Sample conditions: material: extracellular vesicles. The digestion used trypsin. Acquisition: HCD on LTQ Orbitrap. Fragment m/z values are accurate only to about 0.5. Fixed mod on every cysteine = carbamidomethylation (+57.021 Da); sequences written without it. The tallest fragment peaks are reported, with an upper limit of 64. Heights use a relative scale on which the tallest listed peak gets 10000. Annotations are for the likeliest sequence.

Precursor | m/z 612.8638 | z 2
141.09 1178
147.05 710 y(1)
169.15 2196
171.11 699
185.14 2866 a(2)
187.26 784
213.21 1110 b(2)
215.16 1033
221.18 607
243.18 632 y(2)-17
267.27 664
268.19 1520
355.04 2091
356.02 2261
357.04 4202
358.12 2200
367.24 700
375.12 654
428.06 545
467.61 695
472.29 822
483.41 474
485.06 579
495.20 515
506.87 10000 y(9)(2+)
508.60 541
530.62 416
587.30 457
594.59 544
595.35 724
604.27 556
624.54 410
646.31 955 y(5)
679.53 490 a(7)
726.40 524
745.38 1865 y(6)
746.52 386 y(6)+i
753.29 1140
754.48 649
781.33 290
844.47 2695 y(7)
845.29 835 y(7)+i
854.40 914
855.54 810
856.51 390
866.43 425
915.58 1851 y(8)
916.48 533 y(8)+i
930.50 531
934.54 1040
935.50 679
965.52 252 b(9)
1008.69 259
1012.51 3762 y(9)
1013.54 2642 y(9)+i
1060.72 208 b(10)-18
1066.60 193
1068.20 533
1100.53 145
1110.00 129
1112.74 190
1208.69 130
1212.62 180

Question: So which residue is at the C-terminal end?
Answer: Lysine, K.

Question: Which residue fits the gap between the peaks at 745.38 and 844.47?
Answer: Between the peaks lies a gap of 99.09, matching valine (V), for which the residue mass is 99.07.

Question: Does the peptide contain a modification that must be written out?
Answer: None.

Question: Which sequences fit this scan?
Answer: VLPAVVQEEIK
Confidence: secure